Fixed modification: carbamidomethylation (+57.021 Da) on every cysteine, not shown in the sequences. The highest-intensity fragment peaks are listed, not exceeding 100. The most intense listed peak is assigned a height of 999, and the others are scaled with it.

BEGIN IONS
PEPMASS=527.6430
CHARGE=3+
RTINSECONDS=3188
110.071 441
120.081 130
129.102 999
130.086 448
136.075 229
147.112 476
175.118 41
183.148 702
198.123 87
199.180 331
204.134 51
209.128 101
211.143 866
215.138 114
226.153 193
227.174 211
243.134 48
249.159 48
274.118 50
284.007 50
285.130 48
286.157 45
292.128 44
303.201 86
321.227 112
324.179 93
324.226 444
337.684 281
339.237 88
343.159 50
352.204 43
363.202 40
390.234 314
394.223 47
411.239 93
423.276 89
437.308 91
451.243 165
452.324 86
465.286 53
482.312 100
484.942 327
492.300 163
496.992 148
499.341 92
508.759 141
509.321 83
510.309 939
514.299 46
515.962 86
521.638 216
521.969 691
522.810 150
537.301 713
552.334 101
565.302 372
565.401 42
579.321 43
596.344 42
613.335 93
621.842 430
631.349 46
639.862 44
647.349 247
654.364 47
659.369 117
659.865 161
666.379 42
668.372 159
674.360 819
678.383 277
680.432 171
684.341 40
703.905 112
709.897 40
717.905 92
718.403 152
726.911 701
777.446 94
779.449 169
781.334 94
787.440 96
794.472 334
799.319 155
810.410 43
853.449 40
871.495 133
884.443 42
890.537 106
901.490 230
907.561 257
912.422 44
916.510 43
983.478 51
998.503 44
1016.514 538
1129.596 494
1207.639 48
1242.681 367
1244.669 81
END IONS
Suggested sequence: KPLLLDNIHFSGVK
Estimated probability: 99%
Calculated monoisotopic mass: 1579.9086 Da; Backbone bonds with an ion: 13 of 13; Protein match: Interleukin-1 receptor type 1 (IL1R1, P14778); Organism: Homo sapiens; Measured neutral mass: 1579.907 Da
Ions assigned: 129.102 y1-H2O | 211.143 internal PL | 674.360 y6 | 537.301 y5 | 183.148 internal PL-CO | 726.911 y13 2+ | 521.969 precursor-NH3 3+ | 1016.514 y9 | 1129.596 y10 | 147.112 y1 | 130.086 y1-NH3 | 324.226 internal PLL | 110.071 Imm-H | 621.842 y11 2+ | 565.302 y10 2+ | 1242.681 y11 | 794.472 b7 | 199.180 internal LL-CO | 484.942 y13 3+ | 390.234 y4 | 337.684 y6 2+ | 678.383 y12 2+ | 907.561 b8 | 901.490 y8 | 521.638 precursor-H2O 3+ | 227.174 internal LL | 226.153 b2 | 680.432 b6 | 451.243 y8 2+ | 659.865 b12-NH3 2+ | 668.372 b12 2+ | 718.403 y13-NH3 2+ | 522.810 b9 2+ | 508.759 y9 2+ | 120.081 Imm-F | 659.369 b12-H2O 2+ | 321.227 b3-H2O | 890.537 b8-NH3 | 552.334 internal PLLLD | 209.128 b2-NH3 | 787.440 y7 | 777.446 b7-NH3 | 613.335 y11-NH3 2+ | 717.905 b13 2+ | 437.308 internal PLLL | 339.237 b3 | 303.201 y3 | 452.324 b4 | 343.159 internal LDN | 274.118 internal FSG-H2O | 394.223 y7 2+ | 631.349 b11-NH3 2+ | 514.299 b9-NH3 2+ | 998.503 y9-H2O | 639.862 b11 2+ | 292.128 internal FSG | 565.401 b5 | 596.344 b10 2+ | 666.379 internal PLLLDN

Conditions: Taxon: Homo sapiens. How were the ions fragmented? By HCD.